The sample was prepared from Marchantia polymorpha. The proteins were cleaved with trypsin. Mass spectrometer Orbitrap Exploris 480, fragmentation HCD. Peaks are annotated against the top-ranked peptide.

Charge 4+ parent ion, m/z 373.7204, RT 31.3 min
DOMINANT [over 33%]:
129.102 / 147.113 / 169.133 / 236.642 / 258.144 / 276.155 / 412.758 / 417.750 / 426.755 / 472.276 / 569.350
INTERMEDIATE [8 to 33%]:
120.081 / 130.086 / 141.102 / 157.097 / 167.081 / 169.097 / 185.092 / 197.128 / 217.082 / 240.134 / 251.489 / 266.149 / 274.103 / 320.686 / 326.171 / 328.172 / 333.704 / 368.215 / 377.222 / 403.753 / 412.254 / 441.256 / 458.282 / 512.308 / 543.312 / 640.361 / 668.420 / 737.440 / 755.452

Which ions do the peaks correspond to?
129.102 y1-H2O | 130.086 y1-NH3 | 141.102 int(PA-CO) | 147.113 y1 | 157.097 int(PS-CO) | 167.081 int(PS-H2O) | 169.097 int(PA) | 169.133 int(VP-CO) | 185.092 int(PS) | 197.128 int(VP) | 236.642 y4++ | 258.144 y2-H2O | 266.149 int(PAP) | 276.155 y2 | 320.686 y6++ | 326.171 int(PVE) | 328.172 b3 | 333.704 b6++ | 368.215 b7-H2O++ | 377.222 b7++ | 412.254 int(KPSV) | 417.750 b8-H2O++ | 426.755 b8++ | 441.256 b4 | 472.276 y4 | 543.312 y5 | 569.350 b5 | 640.361 y6

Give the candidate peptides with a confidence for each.
RGNIKPSVPAPVEK (99%)

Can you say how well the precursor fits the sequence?
Computed m/z 373.7215, giving -3.0 ppm error.

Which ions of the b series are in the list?
b3, b4, b5, b6, b7 and b8.

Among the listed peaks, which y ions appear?
y1, y2, y4, y5 and y6.